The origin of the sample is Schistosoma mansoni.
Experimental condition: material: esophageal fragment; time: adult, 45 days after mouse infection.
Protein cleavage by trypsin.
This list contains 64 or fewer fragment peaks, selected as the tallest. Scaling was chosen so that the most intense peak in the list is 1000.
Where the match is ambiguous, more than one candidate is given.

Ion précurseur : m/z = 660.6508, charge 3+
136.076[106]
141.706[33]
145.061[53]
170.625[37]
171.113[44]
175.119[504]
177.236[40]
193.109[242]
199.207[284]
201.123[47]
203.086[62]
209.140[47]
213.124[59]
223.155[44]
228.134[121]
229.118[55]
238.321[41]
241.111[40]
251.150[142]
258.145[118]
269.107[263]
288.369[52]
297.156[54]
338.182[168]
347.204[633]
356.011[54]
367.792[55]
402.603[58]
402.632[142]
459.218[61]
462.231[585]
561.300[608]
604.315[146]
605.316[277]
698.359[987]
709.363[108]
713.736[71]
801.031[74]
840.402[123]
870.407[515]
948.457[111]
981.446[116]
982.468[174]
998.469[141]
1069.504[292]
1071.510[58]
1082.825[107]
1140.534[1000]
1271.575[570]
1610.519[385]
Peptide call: SGLNSLHMAAQGDHVDTAR [high, 99%]
Mods: none
Precursor mass error: +1.3 ppm
Intensity explained: 73%
Order not shown by the fragments: S1-G2, N4-S5, L6-H7, G12-D13, T17-A18
Matched peaks:
175.12	y(1)
347.20	y(3)
462.23	y(4)
561.30	y(5)
698.36	y(6)
870.41	y(8)
998.47	y(9)
1069.50	y(10)
1140.53	y(11)
1271.58	y(12)
145.06	b(2)
258.15	b(3)
459.22	b(5)
709.36	b(7)
840.40	b(8)
981.45	y(9)-NH3
171.11	GL internal
201.12	SL internal
203.09	MA internal
223.16	LH-CO internal
228.13	LN internal
241.11	HM-CO internal
251.15	LH internal
269.11	HM internal
338.18	SLH internal